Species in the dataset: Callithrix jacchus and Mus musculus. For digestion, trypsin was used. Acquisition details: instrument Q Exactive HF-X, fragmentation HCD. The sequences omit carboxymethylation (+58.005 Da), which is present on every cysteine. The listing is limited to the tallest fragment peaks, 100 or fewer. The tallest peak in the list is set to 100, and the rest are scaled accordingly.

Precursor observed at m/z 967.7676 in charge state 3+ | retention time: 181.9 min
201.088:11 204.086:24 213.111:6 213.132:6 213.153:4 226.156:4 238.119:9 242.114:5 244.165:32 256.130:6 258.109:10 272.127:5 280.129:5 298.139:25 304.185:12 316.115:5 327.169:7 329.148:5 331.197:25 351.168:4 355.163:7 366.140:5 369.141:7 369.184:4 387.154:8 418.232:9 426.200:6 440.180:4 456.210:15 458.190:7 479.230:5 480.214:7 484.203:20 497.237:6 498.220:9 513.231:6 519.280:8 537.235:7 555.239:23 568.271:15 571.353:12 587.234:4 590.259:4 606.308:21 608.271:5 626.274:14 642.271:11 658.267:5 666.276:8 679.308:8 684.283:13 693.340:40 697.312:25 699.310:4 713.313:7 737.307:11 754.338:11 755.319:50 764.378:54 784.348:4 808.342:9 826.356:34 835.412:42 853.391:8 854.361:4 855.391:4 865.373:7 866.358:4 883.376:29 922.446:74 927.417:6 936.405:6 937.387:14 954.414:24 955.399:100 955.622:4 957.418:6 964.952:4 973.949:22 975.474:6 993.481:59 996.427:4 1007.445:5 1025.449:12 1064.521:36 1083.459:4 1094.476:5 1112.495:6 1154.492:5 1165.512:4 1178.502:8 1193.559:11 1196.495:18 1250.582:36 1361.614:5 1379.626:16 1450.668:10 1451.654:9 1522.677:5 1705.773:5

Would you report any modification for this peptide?
Negative.

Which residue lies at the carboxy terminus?
Lysine, symbol K.

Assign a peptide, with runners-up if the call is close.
{"EAPAEGEAAEPGSPSAAEGEAASAASSTSSPK": 0.99}

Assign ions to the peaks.
201.088  b2
226.156  y2-H2O
238.119  int(PSA-H2O)
242.114  int(PGS)
244.165  y2
256.130  int(PSA)
258.109  int(AEG)
280.129  b3-H2O
298.139  b3
316.115  int(EGE)
329.148  int(GEAA)
331.197  y3
351.168  b4-H2O
355.163  int(PAEG)
418.232  y4
426.200  int(PGSPS)
456.210  int(PSAAE)
480.214  b5-H2O
484.203  int(PAEGE)
497.237  int(PGSPSA)
498.220  b5
513.231  int(PSAAEG)
519.280  y5
537.235  b6-H2O
555.239  b6
606.308  y6
666.276  b7-H2O
684.283  b7
693.340  y7
737.307  b8-H2O
755.319  b8
764.378  y8
808.342  b9-H2O
826.356  b9
835.412  y9
853.391  y19 2+
922.446  y10
937.387  b10-H2O
955.399  b10
964.952  y22-H2O 2+
973.949  y22 2+
975.474  y11-H2O
993.481  y11
1064.521  y12
1165.512  y26-NH3 2+
1178.502  b13-H2O
1193.559  y13
1196.495  b13
1250.582  y14
1361.614  y15-H2O
1379.626  y15
1450.668  y16
1522.677  b17
1705.773  y19

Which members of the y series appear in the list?
y2, y3, y4, y5, y6, y7, y8, y9, y10, y11, y12, y13, y14, y15, y16, y19 and y22.

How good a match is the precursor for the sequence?
theoretical_mz=967.7671; error=+0.5 ppm.